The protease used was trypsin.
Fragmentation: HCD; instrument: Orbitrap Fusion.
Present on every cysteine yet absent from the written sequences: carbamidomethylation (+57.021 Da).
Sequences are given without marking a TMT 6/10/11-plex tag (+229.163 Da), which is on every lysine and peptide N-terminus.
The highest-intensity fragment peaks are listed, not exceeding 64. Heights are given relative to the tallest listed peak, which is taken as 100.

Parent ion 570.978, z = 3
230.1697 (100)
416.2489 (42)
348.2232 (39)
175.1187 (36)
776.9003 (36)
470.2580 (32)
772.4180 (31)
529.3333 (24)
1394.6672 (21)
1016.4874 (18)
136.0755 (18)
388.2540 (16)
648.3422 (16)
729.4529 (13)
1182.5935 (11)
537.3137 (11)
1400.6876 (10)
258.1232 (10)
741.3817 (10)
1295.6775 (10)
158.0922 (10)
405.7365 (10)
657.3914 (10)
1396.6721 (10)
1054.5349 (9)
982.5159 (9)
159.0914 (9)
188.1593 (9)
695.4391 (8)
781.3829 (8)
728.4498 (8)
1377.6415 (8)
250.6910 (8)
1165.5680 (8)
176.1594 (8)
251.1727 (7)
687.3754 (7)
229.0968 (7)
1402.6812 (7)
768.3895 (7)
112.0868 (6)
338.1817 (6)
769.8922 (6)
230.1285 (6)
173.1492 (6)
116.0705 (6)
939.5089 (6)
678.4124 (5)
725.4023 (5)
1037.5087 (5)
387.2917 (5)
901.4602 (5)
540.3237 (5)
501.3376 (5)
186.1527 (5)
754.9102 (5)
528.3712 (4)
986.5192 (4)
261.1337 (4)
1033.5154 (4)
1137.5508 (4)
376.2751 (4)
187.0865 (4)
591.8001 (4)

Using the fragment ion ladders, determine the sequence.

Precursor neutral mass is 1709.912 Da (m/z 570.978, charge state 3+).

y fragments, read from the C-terminus, starting with one water and one proton (19.018):
y1 175.1187: +156.1009 = R
y2 338.1817: +163.0630 = Y
y3 695.4391: +357.2574 = K(+229.16)
y5 939.5089: +244.0698 = perhaps D + E, or M(+15.99) + P (order unknown)
y6 1054.5349: +115.0260 = D
y7 1182.5935: +128.0586 = Q
y8 1295.6775: +113.0840 = L/I
Delta (MH+ - last y): 415.24 = W with the terminal +229.16

From the N-terminus, the b series, with one proton (1.007) as its origin:
b1 416.2489: +415.2416 = W with the terminal +229.16
b2 529.3333: +113.0844 = L/I
b3 657.3914: +128.0581 = Q
b4 772.4180: +115.0266 = D
b5 901.4602: +129.0422 = E
b6 1016.4874: +115.0272 = D
MH+ minus water minus the last b ion: 676.42 = a stretch that the mass alone does not identify

matched_peptide = WIQDEDKYR; calculated_mass = 1709.914 Da. Note that the steps do not separate L from I.

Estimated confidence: 0.99
Peak annotations: [(112.09, "R-NH3 immonium"), (136.08, "Y immonium"), (158.09, "y1-NH3"), (159.09, "W immonium"), (175.12, "y1"), (230.17, "whole tag"), (338.18, "y2"), (348.22, "y3^2+"), (388.25, "a1"), (405.74, "y4^2+"), (416.25, "b1"), (470.26, "y5^2+"), (501.34, "a2"), (529.33, "b2"), (591.80, "y7^2+"), (648.34, "y8^2+"), (657.39, "b3"), (678.41, "y3-NH3"), (687.38, "b7^2+"), (695.44, "y3"), (772.42, "b4"), (901.46, "b5"), (939.51, "y5"), (1016.49, "b6"), (1037.51, "y6-NH3"), (1054.53, "y6"), (1165.57, "y7-NH3"), (1182.59, "y7"), (1295.68, "y8")]